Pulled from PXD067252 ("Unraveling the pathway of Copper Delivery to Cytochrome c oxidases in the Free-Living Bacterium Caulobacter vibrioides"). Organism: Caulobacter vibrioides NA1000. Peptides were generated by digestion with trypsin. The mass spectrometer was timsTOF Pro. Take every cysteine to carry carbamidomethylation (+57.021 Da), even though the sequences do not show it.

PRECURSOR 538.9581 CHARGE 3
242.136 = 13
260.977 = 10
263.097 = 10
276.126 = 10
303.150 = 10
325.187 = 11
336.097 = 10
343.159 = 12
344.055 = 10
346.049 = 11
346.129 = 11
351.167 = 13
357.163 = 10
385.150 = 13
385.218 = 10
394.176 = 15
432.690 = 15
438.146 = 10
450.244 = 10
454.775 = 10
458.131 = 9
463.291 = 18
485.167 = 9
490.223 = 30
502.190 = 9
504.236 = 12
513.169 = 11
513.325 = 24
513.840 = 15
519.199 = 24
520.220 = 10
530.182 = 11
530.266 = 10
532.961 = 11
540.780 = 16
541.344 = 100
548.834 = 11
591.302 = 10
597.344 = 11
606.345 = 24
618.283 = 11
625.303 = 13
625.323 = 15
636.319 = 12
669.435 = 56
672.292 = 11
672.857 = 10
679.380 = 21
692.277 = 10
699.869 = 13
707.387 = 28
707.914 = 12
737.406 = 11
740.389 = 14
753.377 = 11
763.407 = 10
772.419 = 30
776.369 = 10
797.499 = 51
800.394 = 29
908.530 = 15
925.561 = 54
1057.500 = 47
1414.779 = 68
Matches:
- AEGFDAVQQKPVVAR [very high]
Modifications: none
Theoretical neutral mass: 1613.8526 Da
Precursor error: -0.1 ppm
Cleavages seen: 7 of 14
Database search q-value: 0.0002
Organism: Caulobacter vibrioides
Observed mass: 1613.852 Da
Identified fragments: y5 at 541.344 | y6 at 669.435 | y7 at 797.499 | y8 at 925.561 | y8^2+ at 463.291 | y12^2+ at 679.380 | y13 at 1414.779 | y14^2+ at 772.419 | y8-NH3 at 908.530 | y8-NH3^2+ at 454.775 | y11-NH3^2+ at 597.344 | y14-H2O^2+ at 763.407 | b5-H2O at 502.190 | b7-H2O at 672.292 | b10-NH3 at 1057.500 | prec-H2O^3+ at 532.961 | QQK internal at 385.218